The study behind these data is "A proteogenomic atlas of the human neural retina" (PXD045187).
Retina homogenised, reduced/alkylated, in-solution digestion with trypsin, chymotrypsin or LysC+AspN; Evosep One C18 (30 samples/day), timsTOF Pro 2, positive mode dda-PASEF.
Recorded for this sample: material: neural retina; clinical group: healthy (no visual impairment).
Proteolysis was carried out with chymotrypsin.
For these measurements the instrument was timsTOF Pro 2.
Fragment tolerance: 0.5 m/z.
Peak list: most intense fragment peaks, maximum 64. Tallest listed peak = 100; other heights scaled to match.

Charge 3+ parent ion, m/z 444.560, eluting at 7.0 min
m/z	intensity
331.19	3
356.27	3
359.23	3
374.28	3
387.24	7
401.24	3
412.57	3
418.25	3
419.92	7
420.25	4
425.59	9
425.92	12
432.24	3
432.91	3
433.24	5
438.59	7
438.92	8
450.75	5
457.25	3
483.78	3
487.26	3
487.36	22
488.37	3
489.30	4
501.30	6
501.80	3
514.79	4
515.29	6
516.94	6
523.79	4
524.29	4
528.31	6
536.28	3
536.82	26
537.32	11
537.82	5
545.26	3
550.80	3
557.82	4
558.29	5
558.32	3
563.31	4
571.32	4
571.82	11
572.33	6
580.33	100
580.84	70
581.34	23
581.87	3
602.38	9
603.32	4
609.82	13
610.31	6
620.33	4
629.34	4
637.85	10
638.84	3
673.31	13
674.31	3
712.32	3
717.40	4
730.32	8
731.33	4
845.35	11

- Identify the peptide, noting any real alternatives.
  * GDSARQDDARKL (confidence 99%)

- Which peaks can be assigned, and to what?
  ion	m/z
y(4)	487.36
y(5)	602.38
y(6)	717.40
y(6) 2+	359.23
y(8) 2+	501.30
y(10) 2+	580.33
y(11) 2+	637.85
y(11) 3+	425.92
b(4)	331.19
b(7)	730.32
b(8)	845.35
y(9) 2+ or b(10) 2+	536.82
parent-H2O 3+	438.92
y(4) isotope	488.37
y(5) isotope	603.32
b(7) isotope	731.33

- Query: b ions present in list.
  b4, b7 and b8.

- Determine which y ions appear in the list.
  y4, y5, y6, y8, y10 and y11.

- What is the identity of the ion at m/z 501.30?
  Peak at m/z 501.30, assigned y(8) 2+: the last 8 residues (RQDDARKL), charge 2+.